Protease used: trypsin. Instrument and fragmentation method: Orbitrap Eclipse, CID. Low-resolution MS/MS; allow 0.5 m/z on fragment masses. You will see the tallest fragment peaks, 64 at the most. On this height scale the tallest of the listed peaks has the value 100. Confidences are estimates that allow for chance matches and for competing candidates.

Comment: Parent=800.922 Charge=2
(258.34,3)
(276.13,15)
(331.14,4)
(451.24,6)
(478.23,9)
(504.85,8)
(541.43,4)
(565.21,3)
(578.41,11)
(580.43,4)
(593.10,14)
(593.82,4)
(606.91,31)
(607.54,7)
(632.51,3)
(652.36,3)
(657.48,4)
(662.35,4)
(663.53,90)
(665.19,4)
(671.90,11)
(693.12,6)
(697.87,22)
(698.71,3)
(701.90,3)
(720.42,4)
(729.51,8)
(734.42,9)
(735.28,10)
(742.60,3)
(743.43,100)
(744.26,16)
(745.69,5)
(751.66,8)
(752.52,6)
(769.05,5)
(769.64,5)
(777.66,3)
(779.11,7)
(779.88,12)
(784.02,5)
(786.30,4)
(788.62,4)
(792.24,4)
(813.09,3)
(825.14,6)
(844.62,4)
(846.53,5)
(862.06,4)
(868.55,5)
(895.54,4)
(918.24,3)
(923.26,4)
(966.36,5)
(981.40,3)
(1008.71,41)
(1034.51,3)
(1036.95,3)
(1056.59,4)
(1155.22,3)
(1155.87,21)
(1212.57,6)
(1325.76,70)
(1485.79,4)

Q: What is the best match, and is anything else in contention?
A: [TMTpro]-FIQDSIFGLC[Carbamidomethyl]P
Confidence in the match: 0.99

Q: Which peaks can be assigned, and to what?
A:
276.13: y2 +C[Carbamidomethyl]P
593.10: y5 +FGL
565.21: b2 +[TMTpro]-FI
895.54: b5 +QDS
1008.71: b6 +I
1155.87: b7 +F
1212.57: b8 +G
1325.76: b9 +L
1485.79: b10 +C[Carbamidomethyl]

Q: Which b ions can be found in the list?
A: b2, b5, b6, b7, b8, b9 and b10.